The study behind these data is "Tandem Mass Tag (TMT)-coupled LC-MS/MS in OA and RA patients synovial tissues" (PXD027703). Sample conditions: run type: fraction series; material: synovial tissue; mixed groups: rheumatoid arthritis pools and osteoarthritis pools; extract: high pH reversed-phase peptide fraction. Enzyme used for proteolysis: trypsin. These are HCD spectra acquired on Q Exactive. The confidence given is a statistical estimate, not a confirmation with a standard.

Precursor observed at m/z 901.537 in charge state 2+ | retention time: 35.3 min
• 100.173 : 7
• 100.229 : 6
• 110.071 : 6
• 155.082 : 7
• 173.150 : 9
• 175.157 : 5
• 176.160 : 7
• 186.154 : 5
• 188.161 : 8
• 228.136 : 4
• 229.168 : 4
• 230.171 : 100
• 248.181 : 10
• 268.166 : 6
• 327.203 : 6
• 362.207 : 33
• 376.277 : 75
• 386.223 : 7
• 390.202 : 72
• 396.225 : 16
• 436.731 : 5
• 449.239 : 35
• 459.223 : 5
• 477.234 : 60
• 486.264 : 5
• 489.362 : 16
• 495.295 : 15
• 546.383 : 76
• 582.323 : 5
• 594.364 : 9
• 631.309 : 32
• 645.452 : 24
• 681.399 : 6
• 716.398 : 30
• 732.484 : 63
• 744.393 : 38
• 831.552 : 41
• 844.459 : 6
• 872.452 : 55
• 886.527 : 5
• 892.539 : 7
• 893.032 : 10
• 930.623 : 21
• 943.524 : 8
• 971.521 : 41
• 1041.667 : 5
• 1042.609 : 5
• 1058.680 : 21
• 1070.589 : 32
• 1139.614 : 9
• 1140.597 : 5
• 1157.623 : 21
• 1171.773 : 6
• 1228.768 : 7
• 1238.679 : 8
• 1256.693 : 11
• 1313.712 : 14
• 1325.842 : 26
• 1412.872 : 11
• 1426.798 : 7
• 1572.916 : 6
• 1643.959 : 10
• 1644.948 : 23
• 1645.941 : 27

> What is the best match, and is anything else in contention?
- [+229.1629]-C[+57.0215]SPGIQVVSVGIK[+229.1629], 99%

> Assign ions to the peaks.
155.082 -> int(PG), 228.136 -> int(QV), 230.171 -> whole tag, 268.166 -> int(PGI), 327.203 -> int(QVV), 362.207 -> a(1)+, 376.277 -> y(1)+, 390.202 -> b(1)+, 396.225 -> int(PGIQ), 449.239 -> a(2)+, 459.223 -> b(2)-H2O+, 477.234 -> b(2)+, 489.362 -> y(2)+, 495.295 -> int(PGIQV), 546.383 -> y(3)+, 594.364 -> int(PGIQVV), 631.309 -> b(4)+, 645.452 -> y(4)+, 716.398 -> a(5)+, 732.484 -> y(5)+, 744.393 -> b(5)+, 831.552 -> y(6)+, 844.459 -> a(6)+, 872.452 -> b(6)+, 892.539 -> parent-H2O++, 893.032 -> parent-NH3++, 930.623 -> y(7)+, 943.524 -> a(7)+, 971.521 -> b(7)+, 1058.680 -> y(8)+, 1070.589 -> b(8)+, 1139.614 -> b(9)-H2O+, 1140.597 -> b(9)-NH3+, 1157.623 -> b(9)+, 1171.773 -> y(9)+, 1238.679 -> b(10)-H2O+, 1256.693 -> b(10)+, 1313.712 -> b(11)+, 1325.842 -> y(11)+, 1412.872 -> y(12)+, 1426.798 -> b(12)+

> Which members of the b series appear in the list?
b1, b2, b4, b5, b6, b7, b8, b9, b10, b11 and b12.

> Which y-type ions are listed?
y1, y2, y3, y4, y5, y6, y7, y8, y9, y11 and y12.

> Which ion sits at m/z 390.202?
m/z 390.202 = b(1)+; the first residue (C), charge 1+.